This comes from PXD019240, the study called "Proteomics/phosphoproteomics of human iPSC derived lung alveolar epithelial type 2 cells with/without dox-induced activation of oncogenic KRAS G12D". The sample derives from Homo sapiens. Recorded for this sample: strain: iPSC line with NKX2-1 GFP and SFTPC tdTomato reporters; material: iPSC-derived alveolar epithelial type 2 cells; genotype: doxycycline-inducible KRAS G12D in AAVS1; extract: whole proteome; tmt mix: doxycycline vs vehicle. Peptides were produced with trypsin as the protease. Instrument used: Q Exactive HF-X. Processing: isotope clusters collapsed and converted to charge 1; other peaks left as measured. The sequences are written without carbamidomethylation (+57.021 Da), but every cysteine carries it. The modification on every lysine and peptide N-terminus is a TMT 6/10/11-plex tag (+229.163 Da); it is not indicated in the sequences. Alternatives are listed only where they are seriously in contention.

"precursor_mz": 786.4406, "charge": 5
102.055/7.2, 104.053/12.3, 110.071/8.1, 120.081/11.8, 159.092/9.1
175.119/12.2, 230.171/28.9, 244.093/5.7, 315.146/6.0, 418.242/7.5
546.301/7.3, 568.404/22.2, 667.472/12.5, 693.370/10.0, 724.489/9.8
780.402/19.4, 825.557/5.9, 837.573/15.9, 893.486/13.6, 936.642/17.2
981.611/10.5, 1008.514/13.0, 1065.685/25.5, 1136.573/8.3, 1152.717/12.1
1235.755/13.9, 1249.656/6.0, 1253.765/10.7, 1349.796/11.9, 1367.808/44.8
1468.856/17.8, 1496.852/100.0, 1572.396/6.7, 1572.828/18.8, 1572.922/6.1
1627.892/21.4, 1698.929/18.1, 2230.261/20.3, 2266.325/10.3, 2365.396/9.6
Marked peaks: 175.12: y(1), 418.24: y(4), 546.30: y(5), 693.37: y(6), 780.40: y(7), 893.49: y(8), 1008.51: y(9), 1136.57: y(10), 1249.66: y(11), 2230.26: y(17), 724.49: b(2), 837.57: b(3), 936.64: b(4), 1065.69: b(5), 1152.72: b(6), 1253.77: b(7), 1367.81: b(8), 1496.85: b(9), 1627.89: b(10), 1698.93: b(11), 2266.33: b(14), 2365.40: b(15), 1235.76: b(7)-18, 1349.80: b(8)-18, 1468.86: a(9), 244.09: internal NE, 315.15: internal WQ, 568.40: internal PLK, 667.47: internal PLKV, 981.61: internal PLKVWQ, 102.06: immonium E, 104.05: immonium M, 110.07: immonium H, 120.08: immonium F, 159.09: immonium W, 230.17: tag ion
Peptide: KHLVESTNEMAPLKVWQLQDLSFQTAAR
Confidence: secure
Modified residues: only the fixed ones; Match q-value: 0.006; Protein: UDP-glucose:glycoprotein glucosyltransferase 1 (UGGT1, Q9NYU2); Organism: Homo sapiens; Residues whose order the peaks leave open: K1-H2, P12-K14, W16-Q17, T25-A27